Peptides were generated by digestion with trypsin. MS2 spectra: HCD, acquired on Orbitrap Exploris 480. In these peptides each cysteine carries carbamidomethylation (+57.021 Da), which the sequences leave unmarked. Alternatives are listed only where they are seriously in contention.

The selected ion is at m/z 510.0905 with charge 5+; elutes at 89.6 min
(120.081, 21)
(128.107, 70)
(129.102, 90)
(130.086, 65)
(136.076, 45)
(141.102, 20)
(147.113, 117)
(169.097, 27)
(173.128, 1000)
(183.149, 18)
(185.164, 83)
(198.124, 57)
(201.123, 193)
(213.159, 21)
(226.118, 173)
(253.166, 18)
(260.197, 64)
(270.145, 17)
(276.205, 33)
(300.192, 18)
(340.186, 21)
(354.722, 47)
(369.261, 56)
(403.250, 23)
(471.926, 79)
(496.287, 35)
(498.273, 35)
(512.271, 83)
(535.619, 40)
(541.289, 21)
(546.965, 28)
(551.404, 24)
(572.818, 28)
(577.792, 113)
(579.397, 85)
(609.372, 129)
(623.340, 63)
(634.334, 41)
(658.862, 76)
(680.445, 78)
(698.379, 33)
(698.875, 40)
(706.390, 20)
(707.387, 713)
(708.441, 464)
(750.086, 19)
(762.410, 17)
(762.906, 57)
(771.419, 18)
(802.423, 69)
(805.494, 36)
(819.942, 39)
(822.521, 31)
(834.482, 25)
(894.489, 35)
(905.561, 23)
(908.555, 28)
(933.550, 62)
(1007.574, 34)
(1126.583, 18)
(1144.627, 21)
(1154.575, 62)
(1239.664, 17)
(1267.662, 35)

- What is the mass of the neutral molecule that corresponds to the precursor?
  Computed: 2545.416 Da. Method: (m/z − 1.00728) × 5.

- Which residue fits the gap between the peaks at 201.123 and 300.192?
  A residue mass of 99.068, that of valine (V), matches the observed gap of 99.069.

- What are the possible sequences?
  SIVIRPLEPQPATHLAREFMIK
Confidence: 99%

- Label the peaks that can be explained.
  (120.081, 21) immonium F
(128.107, 70) none
(129.102, 90) y1-H2O
(130.086, 65) y1-NH3
(136.076, 45) none
(141.102, 20) internal-PA-CO
(147.113, 117) y1
(169.097, 27) internal-PA
(173.128, 1000) a2
(183.149, 18) none
(185.164, 83) internal-IV-CO
(198.124, 57) internal-PQ-CO
(201.123, 193) b2
(213.159, 21) internal-IV
(226.118, 173) internal-PQ
(253.166, 18) none
(260.197, 64) y2
(270.145, 17) internal-PAT
(276.205, 33) none
(300.192, 18) b3
(340.186, 21) internal-PLE
(354.722, 47) none
(369.261, 56) internal-VIR
(403.250, 23) none
(471.926, 79) y12 3+
(496.287, 35) internal-RPLE
(498.273, 35) none
(512.271, 83) none
(535.619, 40) none
(541.289, 21) none
(546.965, 28) y14 3+
(551.404, 24) none
(572.818, 28) y9 2+
(577.792, 113) none
(579.397, 85) none
(609.372, 129) none
(623.340, 63) y10 2+
(634.334, 41) none
(658.862, 76) y11 2+
(680.445, 78) none
(698.379, 33) y12-H2O 2+
(698.875, 40) y12-NH3 2+
(706.390, 20) none
(707.387, 713) y12 2+
(708.441, 464) none
(750.086, 19) none
(762.410, 17) y13-H2O 2+
(762.906, 57) y13-NH3 2+
(771.419, 18) y13 2+
(802.423, 69) none
(805.494, 36) none
(819.942, 39) y14 2+
(822.521, 31) none
(834.482, 25) none
(894.489, 35) y7
(905.561, 23) none
(908.555, 28) b8
(933.550, 62) none
(1007.574, 34) y8
(1126.583, 18) none
(1144.627, 21) y9
(1154.575, 62) none
(1239.664, 17) none
(1267.662, 35) none

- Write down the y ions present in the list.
  y1, y2, y7, y8, y9, y10, y11, y12, y13 and y14.

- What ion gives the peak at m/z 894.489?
  The ion y7 gives the peak at m/z 894.489; it corresponds to the last 7 residues (AREFMIK), charge 1+.